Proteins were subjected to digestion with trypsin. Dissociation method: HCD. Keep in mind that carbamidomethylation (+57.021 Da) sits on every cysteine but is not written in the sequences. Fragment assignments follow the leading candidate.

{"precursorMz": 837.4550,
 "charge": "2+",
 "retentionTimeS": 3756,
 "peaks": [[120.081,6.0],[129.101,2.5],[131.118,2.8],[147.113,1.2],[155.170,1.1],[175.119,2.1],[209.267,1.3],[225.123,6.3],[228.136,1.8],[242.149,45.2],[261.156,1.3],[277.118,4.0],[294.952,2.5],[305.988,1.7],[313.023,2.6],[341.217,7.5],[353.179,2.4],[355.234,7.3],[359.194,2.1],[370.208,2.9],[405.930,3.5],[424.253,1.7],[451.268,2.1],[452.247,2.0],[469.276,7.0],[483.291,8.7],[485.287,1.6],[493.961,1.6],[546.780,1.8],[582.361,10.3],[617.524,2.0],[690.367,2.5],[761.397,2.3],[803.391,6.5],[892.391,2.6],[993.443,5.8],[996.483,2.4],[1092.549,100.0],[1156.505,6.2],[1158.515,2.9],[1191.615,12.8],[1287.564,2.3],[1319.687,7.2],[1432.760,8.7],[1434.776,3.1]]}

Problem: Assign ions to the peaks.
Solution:
1092.549 → y_10
242.149 → b_2
1191.615 → y_11
582.361 → b_5
483.291 → b_4
1432.760 → y_13
341.217 → internal-LQV
355.234 → b_3
1319.687 → y_12
469.276 → internal-QLQV
225.123 → b_2-NH3
120.081 → F immonium
370.208 → internal-QLQ
690.367 → y_6
761.397 → y_7
175.119 → y_1
228.136 → internal-QV
546.780 → y_10(2+)

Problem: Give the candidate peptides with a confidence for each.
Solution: IQLQVPFSATMSPVR
P(correct): 0.99

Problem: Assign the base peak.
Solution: The signal at m/z 1092.549 is annotated y_10: the last 10 residues (PFSATMSPVR), charge 1+.